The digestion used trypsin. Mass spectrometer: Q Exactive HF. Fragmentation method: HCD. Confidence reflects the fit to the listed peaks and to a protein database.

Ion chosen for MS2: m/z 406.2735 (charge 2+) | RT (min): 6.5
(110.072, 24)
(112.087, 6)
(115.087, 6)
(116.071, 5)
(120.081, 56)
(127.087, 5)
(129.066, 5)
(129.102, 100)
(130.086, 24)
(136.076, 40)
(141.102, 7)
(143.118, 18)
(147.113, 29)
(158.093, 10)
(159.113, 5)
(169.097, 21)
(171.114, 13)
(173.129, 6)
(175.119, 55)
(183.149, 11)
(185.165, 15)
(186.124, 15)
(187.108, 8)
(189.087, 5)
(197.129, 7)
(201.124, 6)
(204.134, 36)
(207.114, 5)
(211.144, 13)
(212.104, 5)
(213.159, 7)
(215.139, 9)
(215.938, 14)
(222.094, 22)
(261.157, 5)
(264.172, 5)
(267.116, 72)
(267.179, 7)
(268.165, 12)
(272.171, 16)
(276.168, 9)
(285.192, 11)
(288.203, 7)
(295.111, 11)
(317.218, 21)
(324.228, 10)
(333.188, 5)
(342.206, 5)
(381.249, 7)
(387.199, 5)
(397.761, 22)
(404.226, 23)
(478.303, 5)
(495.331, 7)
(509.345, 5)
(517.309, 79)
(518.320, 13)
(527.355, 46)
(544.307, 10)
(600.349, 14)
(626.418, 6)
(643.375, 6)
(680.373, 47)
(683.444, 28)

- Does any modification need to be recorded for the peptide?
  No modifications to list.

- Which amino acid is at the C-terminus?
  The residue is lysine (K).

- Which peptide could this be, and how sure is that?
  KGVPLLGK
Estimated confidence: almost certain, 99%

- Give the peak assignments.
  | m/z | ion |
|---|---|
| 147.113 | y1 |
| 204.134 | y2 |
| 317.218 | y3 |
| 527.355 | y5 |
| 626.418 | y6 |
| 683.444 | y7 |
| 186.124 | b2 |
| 285.192 | b3 |
| 495.331 | b5 |
| 129.102 | y1-H2O |
| 130.086 | y1-NH3 |
| 187.108 | y2-NH3 |
| 169.097 | b2-NH3 |
| 267.179 | b3-H2O |
| 268.165 | b3-NH3 |
| 478.303 | b5-NH3 |
| 397.761 | prec-NH3++ |
| 324.228 | int. PLL |
| 381.249 | int. PLLG |

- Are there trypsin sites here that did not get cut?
  1 (after K1).

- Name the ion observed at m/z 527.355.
  The peak at m/z 527.355 is y5: the last 5 residues (PLLGK), charge 1+.